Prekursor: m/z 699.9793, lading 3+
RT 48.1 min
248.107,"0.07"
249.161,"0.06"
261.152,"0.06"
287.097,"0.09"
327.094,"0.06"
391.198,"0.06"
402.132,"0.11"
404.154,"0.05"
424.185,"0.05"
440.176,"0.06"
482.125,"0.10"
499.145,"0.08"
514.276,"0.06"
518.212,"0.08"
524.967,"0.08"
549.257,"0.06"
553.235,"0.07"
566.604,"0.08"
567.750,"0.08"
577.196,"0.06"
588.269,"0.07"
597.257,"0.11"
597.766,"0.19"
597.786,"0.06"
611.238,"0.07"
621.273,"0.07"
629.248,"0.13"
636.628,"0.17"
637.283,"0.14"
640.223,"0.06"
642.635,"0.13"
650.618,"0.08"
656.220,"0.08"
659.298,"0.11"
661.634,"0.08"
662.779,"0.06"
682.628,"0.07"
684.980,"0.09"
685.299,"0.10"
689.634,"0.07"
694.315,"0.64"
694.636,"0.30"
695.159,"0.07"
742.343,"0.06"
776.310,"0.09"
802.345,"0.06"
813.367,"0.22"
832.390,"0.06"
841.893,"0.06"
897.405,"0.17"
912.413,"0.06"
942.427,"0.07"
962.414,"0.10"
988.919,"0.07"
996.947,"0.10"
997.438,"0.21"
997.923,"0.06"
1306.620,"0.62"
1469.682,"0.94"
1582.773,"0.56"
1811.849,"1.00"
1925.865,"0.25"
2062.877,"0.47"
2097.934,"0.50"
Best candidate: DGNN(deam)NLYINHQFNYENK
Estimated confidence: moderate
Lower-ranked matches: DGNNN(deam)LYINHQFNYENK, very weak; DGN(deam)NNLYINHQFNYENK, very weak
Positional isomers that this scan does not fully resolve.
Species: Flavobacterium johnsoniae
Measured neutral mass: 2096.916 Da
Matched peaks, taking the likeliest candidate:
  261.152 y2
  287.097 b3
  391.198 NLY internal
  402.132 b4
  499.145 b5-NH3
  588.269 y9-H2O++
  611.238 b6-H2O
  629.248 b6
  661.634 y16+++
  694.315 precursor-NH3+++
  897.405 y14-H2O++
  942.427 y7
  1306.620 y10
  1469.682 y11
  1582.773 y12
  1811.849 y14
  1925.865 y15
  2097.934 precursor

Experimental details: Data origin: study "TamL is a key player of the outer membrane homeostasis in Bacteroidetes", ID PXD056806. Sample species: Flavobacterium johnsoniae. The sample: medium: CYE medium. The proteins had been digested by trypsin. The instrument in this experiment was timsTOF Pro.